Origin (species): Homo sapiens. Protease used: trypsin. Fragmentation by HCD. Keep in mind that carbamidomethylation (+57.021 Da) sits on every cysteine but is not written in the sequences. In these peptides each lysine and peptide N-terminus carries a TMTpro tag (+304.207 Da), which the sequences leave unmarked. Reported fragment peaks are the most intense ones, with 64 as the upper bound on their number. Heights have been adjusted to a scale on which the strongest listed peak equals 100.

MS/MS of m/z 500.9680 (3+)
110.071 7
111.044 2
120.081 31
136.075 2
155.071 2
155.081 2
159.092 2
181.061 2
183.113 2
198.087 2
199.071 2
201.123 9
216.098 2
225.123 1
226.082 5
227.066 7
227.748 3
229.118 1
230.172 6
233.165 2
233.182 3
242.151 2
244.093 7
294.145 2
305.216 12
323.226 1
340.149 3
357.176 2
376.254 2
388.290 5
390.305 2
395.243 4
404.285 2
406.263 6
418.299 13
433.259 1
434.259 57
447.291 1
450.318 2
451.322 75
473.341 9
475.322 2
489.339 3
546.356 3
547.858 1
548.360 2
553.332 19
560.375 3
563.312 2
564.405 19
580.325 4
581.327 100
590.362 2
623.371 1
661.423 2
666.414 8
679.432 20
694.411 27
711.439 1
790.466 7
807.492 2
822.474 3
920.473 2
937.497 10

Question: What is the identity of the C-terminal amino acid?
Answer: Residue: lysine (K).

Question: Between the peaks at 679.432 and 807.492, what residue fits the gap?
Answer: That is a gap of 128.060, so it matches glutamine (Q) (residue mass 128.059).

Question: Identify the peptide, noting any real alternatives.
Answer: EFLQDLK
Confidence: high

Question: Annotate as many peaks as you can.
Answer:
120.081	immonium F
201.123	int DL-28
216.098	int QD-28
229.118	int DL
242.151	int LQ
244.093	int QD
305.216	cleaved tag
357.176	int LQD
395.243	y4-18(2+)
406.263	a1
434.259	b1
451.322	y1
553.332	a2
563.312	b2-18
564.405	y2
581.327	b2
661.423	y3-18
666.414	a3
679.432	y3
694.411	b3
790.466	y4-17
807.492	y4
822.474	b4
920.473	b5-17
937.497	b5

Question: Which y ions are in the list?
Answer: y1, y2, y3 and y4.

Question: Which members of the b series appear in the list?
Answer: b1, b2, b3, b4 and b5.

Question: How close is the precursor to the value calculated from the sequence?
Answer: The m/z calculates to 500.9688, so the error is -1.5 ppm.